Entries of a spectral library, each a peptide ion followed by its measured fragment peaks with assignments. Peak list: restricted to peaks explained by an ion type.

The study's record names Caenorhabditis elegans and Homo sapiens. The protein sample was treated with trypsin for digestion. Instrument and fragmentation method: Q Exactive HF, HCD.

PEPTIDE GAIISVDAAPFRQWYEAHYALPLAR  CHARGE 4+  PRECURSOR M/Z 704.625
201.124 = 11 = internal IS
209.104 = 11 = internal AH
214.155 = 8 = a3
242.150 = 81 = b3
302.135 = 26 = internal SVD
373.172 = 15 = internal SVDA
439.267 = 15 = y4-NH3
456.293 = 46 = y4
470.772 = 29 = y8²⁺
506.291 = 12 = y9²⁺
569.378 = 26 = y5
640.415 = 83 = y6
673.350 = 10 = y16³⁺
720.711 = 14 = y18³⁺
759.052 = 17 = y19³⁺
792.076 = 14 = y20³⁺
803.479 = 100 = y7
821.086 = 45 = y21³⁺
858.784 = 15 = y22³⁺
940.537 = 29 = y8
1001.017 = 8 = y16-NH3²⁺
1009.524 = 66 = y16²⁺
1011.573 = 16 = y9
1045.045 = 21 = y17²⁺
1080.561 = 31 = y18²⁺
1138.078 = 38 = y19²⁺
1140.615 = 11 = y10
1187.601 = 10 = y20²⁺
1231.129 = 17 = y21²⁺
Probability: 99%

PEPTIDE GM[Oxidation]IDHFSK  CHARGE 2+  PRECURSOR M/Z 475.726
84.081 = 48 = immonium K-NH3
86.097 = 100 = immonium L/I
88.040 = 13 = immonium D
110.072 = 39 = immonium H
120.081 = 27 = immonium F
129.102 = 70 = y1-H2O
130.087 = 36 = y1-NH3
141.066 = 17 = b2-CH4SO
147.113 = 61 = y1
205.065 = 14 = b2
234.146 = 16 = y2
366.177 = 9 = internal IDH
381.214 = 9 = y3
443.724 = 9 = prec-CH4SO²⁺
Probability: 99%

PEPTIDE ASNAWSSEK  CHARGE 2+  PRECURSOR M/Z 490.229
84.081 = 44 = immonium K-NH3
87.056 = 51 = immonium N
129.102 = 100 = y1-H2O
130.087 = 36 = y1-NH3
131.082 = 52 = a2
147.113 = 96 = y1
159.076 = 35 = b2
159.092 = 19 = immonium W
258.145 = 20 = y2-H2O
273.121 = 24 = b3
276.157 = 28 = y2
363.186 = 21 = y3
450.220 = 59 = y4
636.302 = 41 = y5
707.340 = 25 = y6
821.375 = 17 = y7
Probability: 99%

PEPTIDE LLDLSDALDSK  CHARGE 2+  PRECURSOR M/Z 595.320
84.081 = 7 = immonium K-NH3
86.097 = 100 = immonium L/I
129.102 = 12 = y1-H2O
130.086 = 6 = y1-NH3
147.113 = 13 = y1
199.181 = 28 = a2
227.176 = 10 = b2
234.146 = 7 = y2
342.202 = 6 = b3
533.301 = 10 = y5
735.354 = 6 = y7
963.460 = 9 = y9
Probability: 99%

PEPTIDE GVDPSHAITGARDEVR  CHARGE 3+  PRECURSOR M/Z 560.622
129.102 = 100 = a2
157.097 = 36 = b2
175.119 = 49 = y1
185.092 = 13 = internal PS
197.128 = 6 = internal IT-H2O
215.139 = 16 = internal IT
225.098 = 8 = internal SH
272.125 = 9 = b3
274.187 = 38 = y2
403.232 = 13 = y3
470.249 = 31 = y13³⁺
508.591 = 12 = y14³⁺
508.779 = 16 = y9²⁺
544.297 = 45 = y10²⁺
612.827 = 28 = y11²⁺
656.344 = 35 = y12²⁺
696.359 = 7 = y13-NH3²⁺
704.869 = 69 = y13²⁺
762.383 = 9 = y14²⁺
886.442 = 7 = y8-NH3
Probability: 99%